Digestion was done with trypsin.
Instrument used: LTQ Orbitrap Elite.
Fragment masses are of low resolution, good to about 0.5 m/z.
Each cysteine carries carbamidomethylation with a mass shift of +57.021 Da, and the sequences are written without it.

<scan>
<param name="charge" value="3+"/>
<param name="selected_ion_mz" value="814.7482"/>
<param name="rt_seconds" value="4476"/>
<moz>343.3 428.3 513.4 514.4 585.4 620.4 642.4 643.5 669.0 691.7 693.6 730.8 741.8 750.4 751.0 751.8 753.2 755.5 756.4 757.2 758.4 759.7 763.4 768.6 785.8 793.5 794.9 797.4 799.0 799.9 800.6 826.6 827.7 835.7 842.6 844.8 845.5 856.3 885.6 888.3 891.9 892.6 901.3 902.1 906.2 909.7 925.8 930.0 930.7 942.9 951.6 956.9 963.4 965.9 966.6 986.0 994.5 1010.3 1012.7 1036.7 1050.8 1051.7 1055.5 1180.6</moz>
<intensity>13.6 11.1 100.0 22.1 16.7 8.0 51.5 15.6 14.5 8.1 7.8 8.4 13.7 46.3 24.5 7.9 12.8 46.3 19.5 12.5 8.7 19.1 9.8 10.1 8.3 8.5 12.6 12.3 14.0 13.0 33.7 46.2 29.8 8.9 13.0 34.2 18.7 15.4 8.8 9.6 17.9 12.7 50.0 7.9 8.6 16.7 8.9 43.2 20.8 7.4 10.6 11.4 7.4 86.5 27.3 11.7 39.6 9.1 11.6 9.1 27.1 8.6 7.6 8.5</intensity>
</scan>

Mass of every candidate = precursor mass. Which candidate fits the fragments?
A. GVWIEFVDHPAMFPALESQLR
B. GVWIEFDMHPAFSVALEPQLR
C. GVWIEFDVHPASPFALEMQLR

Option B.

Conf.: 99%
Identified fragments: 513.4 (y4) | 965.9 (b17^2) | 642.4 (y5) | 901.3 (b16^2) | 750.4 (b13-H2O^2) | 755.5 (y6) | 826.6 (y7) | 930.0 (y16^2) | 994.5 (y17^2) | 844.8 (b15^2) | 827.7 (y7 isotope) | 1050.8 (y18^2) | 514.4 (y4 isotope) | 756.4 (y6 isotope) | 759.7 (b13^2) | 585.4 (b5) | 643.5 (y5 isotope) | 856.3 (y15^2) | 343.3 (b3) | 1012.7 (y9) | 835.7 (b15-H2O^2) | 620.4 (y16^3)